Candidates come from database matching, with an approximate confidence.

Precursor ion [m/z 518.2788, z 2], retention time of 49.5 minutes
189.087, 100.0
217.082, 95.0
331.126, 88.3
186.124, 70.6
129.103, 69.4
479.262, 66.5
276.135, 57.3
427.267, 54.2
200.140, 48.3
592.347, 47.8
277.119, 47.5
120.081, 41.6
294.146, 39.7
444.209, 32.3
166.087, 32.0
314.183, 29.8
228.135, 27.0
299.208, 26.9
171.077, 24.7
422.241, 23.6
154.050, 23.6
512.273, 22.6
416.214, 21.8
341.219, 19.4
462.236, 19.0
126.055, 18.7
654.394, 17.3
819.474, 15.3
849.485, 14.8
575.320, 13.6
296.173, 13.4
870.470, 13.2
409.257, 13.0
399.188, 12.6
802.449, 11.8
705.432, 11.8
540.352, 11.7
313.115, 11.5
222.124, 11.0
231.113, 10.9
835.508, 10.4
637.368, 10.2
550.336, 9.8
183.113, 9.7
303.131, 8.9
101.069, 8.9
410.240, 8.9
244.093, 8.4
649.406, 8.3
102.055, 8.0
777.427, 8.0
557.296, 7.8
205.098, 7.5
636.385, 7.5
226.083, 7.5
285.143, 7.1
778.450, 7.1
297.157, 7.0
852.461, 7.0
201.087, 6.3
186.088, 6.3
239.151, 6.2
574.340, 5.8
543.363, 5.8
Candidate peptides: {"SENLLGKQF": 0.99}
Mods: none | Chemical formula: C46H74N12O15 | Precursor error: +3.3 ppm | Explained intensity: 74% | Cleavages seen: 7 of 8 | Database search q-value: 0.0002 | Protein match: Proliferation marker protein Ki-67 (MKI67, P46013) | Neutral mass: 1034.543 Da
Matched peaks:
189.087, 100.0 = a(2)
217.082, 95.0 = b(2)
331.126, 88.3 = b(3)
186.124, 70.6 = internal-GK
129.103, 69.4 = none
479.262, 66.5 = y(4)
276.135, 57.3 = y(2)-H2O
427.267, 54.2 = internal-LGKQ
200.140, 48.3 = internal-NL-CO
592.347, 47.8 = y(5)
277.119, 47.5 = y(2)-NH3
120.081, 41.6 = imm. F
294.146, 39.7 = y(2)
444.209, 32.3 = b(4)
166.087, 32.0 = y(1)
314.183, 29.8 = internal-GKQ
228.135, 27.0 = internal-NL
299.208, 26.9 = internal-LGK
171.077, 24.7 = none
422.241, 23.6 = y(3)
154.050, 23.6 = none
512.273, 22.6 = none
416.214, 21.8 = a(4)
341.219, 19.4 = internal-NLL
462.236, 19.0 = y(4)-NH3
126.055, 18.7 = none
654.394, 17.3 = none
819.474, 15.3 = y(7)
849.485, 14.8 = none
575.320, 13.6 = y(5)-NH3
296.173, 13.4 = none
870.470, 13.2 = b(8)
409.257, 13.0 = none
399.188, 12.6 = none
802.449, 11.8 = y(7)-NH3
705.432, 11.8 = y(6)
540.352, 11.7 = none
313.115, 11.5 = b(3)-H2O
222.124, 11.0 = none
231.113, 10.9 = none
835.508, 10.4 = none
637.368, 10.2 = none
550.336, 9.8 = none
183.113, 9.7 = none
303.131, 8.9 = a(3)
101.069, 8.9 = none
410.240, 8.9 = y(7)(2+)
244.093, 8.4 = internal-EN
649.406, 8.3 = none
102.055, 8.0 = imm. E
777.427, 8.0 = none
557.296, 7.8 = b(5)
205.098, 7.5 = none
636.385, 7.5 = none
226.083, 7.5 = internal-EN-H2O
285.143, 7.1 = none
778.450, 7.1 = none
297.157, 7.0 = none
852.461, 7.0 = b(8)-H2O
201.087, 6.3 = none
186.088, 6.3 = none
239.151, 6.2 = none
574.340, 5.8 = none
543.363, 5.8 = none

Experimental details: Sample source (organism): Homo sapiens. Which protease was used? None; the peptides were measured undigested. The instrument was Orbitrap Fusion.